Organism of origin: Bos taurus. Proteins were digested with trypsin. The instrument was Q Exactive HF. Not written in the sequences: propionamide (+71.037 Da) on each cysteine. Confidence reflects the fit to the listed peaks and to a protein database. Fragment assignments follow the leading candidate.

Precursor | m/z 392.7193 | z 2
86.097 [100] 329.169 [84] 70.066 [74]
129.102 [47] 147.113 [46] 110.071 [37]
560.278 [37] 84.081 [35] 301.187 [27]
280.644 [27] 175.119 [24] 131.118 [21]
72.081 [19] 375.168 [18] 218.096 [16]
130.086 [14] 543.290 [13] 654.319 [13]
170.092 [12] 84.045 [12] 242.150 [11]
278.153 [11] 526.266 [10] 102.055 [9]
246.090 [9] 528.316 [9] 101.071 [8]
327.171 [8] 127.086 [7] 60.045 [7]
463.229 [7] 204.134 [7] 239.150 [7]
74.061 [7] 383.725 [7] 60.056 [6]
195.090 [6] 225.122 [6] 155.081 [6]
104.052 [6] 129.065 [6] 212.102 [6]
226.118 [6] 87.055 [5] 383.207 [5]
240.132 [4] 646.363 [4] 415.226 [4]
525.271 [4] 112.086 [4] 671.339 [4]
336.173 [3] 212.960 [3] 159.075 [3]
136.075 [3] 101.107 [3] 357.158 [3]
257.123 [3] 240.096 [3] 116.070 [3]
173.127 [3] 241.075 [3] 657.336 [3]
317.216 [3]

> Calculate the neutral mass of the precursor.
(m/z − 1.00728) × 2 = 783.424 Da.

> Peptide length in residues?
Residue count: 7.

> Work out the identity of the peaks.
ion	m/z
y1 +K	147.11
y2 +G	204.13
y3 +P	301.19
y4 +N	415.23
y5 +Q	543.29
y6 +Q	671.34
y6 2+	336.17
b2 +LQ	242.15
y1-H2O	129.10
y1-NH3	130.09
y5-NH3	526.27
y6-NH3	654.32
b2-NH3	225.12
P immonium	70.07
Q-NH3 immonium	84.05
K-NH3 immonium	84.08
L/I immonium	86.10
N immonium	87.06
Q immonium	101.07
K immonium	101.11

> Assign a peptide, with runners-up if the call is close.
LQQNPGK
Match probability: 99%

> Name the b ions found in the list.
b2.